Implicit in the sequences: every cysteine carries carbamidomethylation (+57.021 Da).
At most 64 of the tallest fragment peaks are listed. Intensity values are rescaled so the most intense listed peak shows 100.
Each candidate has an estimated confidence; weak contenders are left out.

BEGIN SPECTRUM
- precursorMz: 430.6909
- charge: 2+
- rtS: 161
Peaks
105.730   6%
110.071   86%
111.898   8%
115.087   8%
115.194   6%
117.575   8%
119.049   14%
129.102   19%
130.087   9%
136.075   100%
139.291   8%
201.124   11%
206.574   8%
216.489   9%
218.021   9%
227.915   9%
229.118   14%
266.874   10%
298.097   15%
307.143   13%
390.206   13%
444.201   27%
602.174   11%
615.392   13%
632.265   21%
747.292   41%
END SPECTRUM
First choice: IDGMHCK
ID confidence: 98%
Monoisotopic mass: 859.3680 Da | Mass error: -0.9 ppm | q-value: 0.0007 | Observed mass: 859.367 Da | Order not shown by the fragments: G3-M4, C6-K7
Fragment matches:
m/z 307.14: y(2)
m/z 444.20: y(3)
m/z 632.27: y(5)
m/z 747.29: y(6)
m/z 229.12: b(2)
m/z 129.10: y(1)-H2O
m/z 130.09: y(1)-NH3
m/z 201.12: a(2)
m/z 298.10: internal HC
m/z 110.07: imm H

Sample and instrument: The data also served to build spectral libraries for DIA and PRM assays of SARS-CoV-2 proteins. The peptides result from digestion with trypsin. Analysis was carried out on Orbitrap Fusion Lumos.